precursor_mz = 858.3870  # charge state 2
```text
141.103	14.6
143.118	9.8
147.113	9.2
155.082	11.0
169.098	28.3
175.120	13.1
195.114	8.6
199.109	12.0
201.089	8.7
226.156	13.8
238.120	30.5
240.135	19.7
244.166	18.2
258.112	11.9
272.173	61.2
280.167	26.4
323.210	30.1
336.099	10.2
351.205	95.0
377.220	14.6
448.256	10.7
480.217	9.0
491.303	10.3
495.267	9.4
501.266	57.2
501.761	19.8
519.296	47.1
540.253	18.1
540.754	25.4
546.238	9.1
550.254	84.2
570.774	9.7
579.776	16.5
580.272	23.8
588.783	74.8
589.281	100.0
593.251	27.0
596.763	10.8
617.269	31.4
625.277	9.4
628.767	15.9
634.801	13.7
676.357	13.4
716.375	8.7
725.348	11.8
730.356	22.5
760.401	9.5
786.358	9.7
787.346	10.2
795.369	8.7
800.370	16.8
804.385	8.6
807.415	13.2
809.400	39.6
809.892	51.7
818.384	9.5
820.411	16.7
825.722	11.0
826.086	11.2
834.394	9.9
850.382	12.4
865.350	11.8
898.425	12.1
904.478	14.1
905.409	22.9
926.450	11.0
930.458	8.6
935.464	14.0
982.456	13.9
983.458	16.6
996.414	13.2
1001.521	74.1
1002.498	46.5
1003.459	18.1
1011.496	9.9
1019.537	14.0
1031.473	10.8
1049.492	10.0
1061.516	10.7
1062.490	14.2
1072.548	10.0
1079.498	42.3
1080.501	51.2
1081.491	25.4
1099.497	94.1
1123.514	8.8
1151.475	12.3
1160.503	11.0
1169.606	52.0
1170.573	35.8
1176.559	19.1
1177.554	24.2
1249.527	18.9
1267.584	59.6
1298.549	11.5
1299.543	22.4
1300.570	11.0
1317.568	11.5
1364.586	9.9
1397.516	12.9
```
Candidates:
* APS[Phospho]LPAPPPSGAPGS[Phospho]PR (prob. 0.99)
Chemical formula: C69H112N20O27P2 | Monoisotopic mass: 1714.7481 Da | Precursor mass error: +6.6 ppm | Source protein: Ankyrin repeat domain 34A (Ankrd34a, B2RW11) | Position in protein: 446-462 | Observed mass: 1714.759 Da | Residues whose order the peaks leave open: A1-P2, P7-A12, P13-S15
What each peak is:
m/z 175.120: y1
m/z 272.173: y2
m/z 593.251: y5
m/z 1099.497: y11
m/z 550.254: y11^2
m/z 1267.584: y13
m/z 169.098: b2
m/z 336.099: b3
m/z 546.238: b5
m/z 617.269: b6
m/z 1123.514: b12
m/z 495.267: y5-H3PO4
m/z 807.415: y9-H3PO4
m/z 904.478: y10-H3PO4
m/z 1001.521: y11-H3PO4
m/z 1081.491: y11-H2O
m/z 501.266: y11-H3PO4^2
m/z 1072.548: y12-H3PO4
m/z 1169.606: y13-H3PO4
m/z 725.348: y15-H3PO4^2
m/z 238.120: b3-H3PO4
m/z 351.205: b4-H3PO4
m/z 448.256: b5-H3PO4
m/z 519.296: b6-H3PO4
m/z 141.103: a2
m/z 589.281: a6
m/z 809.400: parent-H3PO4^2
m/z 155.082: internal PG
m/z 195.114: internal PP

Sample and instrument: This sample is of Mus musculus origin. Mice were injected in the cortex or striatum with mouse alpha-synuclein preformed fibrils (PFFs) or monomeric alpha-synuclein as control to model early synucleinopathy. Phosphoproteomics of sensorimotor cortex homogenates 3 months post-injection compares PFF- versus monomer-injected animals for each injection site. Proteolysis: trypsin. For these measurements the instrument was Orbitrap Fusion Lumos and fragmentation was done by HCD.